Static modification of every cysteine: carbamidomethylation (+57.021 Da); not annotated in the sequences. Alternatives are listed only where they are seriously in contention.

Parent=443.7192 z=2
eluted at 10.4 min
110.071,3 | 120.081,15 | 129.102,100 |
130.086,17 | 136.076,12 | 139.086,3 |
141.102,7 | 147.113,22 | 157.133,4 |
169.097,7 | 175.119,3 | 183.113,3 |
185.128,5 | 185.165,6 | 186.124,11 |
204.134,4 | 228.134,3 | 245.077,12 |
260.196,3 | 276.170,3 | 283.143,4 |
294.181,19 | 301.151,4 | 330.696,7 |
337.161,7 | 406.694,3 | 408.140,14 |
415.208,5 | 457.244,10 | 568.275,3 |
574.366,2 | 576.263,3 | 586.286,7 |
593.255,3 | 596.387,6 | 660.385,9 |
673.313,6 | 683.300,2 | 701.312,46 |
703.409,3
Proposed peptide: GKDEYFK (very strong)
Mods: none
Elemental formula: C41H59N9O13
Monoisotopic mass: 885.4232 Da
Precursor error: +0.7 ppm
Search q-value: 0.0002
Order not fixed by the main ion series: none
Peak assignments:
imm. F	120.081
y1-18	129.102
y1-17	130.086
imm. Y	136.076
y1	147.113
b2-17	169.097
b2	186.124
int DE	245.077
y2-18	276.170
b3-18	283.143
y2	294.181
b3	301.151
y6-17^2	406.694
int DEY	408.140
y6^2	415.208
y3	457.244
y4-18	568.275
y4	586.286
b5	593.255
y5-18	683.300
y5	701.312

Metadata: Taxon: Homo sapiens. Sample details: material: right atrium biopsy; clinical group: mitral valve regurgitation; fraction: 1. The sample was digested using trypsin. Fragmentation by HCD; spectra measured on Q Exactive.